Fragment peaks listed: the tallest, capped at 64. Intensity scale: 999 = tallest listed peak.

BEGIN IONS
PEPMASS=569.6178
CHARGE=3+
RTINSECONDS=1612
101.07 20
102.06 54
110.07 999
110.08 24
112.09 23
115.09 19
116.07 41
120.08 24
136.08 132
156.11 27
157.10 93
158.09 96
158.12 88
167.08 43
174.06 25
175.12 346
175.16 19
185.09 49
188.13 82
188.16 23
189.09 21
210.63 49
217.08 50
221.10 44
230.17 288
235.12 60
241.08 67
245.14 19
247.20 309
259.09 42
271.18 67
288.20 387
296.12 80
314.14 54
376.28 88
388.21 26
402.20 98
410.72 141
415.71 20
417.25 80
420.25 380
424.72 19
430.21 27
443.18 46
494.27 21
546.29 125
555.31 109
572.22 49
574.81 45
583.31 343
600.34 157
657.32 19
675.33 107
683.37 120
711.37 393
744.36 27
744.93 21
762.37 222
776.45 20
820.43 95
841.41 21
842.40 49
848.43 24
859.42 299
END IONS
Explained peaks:
175.12	y1 +R
288.20	y2 +L
417.25	y3 +E
546.29	y4 +E
675.33	y5 +E
762.37	y6 +S
859.42	y7 +P
430.21	y7(2+)
420.25	b1 +(+229.16)-W(+3.99)
583.31	b2 +Y
711.37	b3 +Q
848.43	b4 +H
424.72	b4(2+)
158.09	y1-NH3
271.18	y2-NH3
657.32	y5-H2O
744.36	y6-H2O
841.41	y7-H2O
842.40	y7-NH3
415.71	b4-H2O(2+)
555.31	a2
683.37	a3
820.43	a4
157.10	int. PS-CO
167.08	int. PS-H2O
185.09	int. PS
189.09	int. SE-CO
217.08	int. SE
235.12	int. HP
241.08	int. EE-H2O
259.09	int. EE
296.12	int. PSE-H2O
314.14	int. PSE
443.18	int. PSEE
572.22	int. PSEEE
101.07	immonium Q
102.06	immonium E
110.07	immonium H
112.09	immonium R-NH3
136.08	immonium Y
230.17	whole tag
Call: (+229.16)-W(+3.99)YQHPSEEELR [90%]
Mods: a TMT 6/10/11-plex tag on the N-terminus and oxidation to kynurenine on W1
Calculated monoisotopic mass: 1705.8263 Da
Mass error: +3.1 ppm
Matched intensity: 80%
Bonds covered: 10 of 10
Neutral mass: 1705.832 Da
Residues whose order the peaks leave open: none

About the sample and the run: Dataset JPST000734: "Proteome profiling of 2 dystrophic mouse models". The sample under study is from Mus musculus. Cleaved with trypsin. Spectra were recorded on Q Exactive using HCD fragmentation.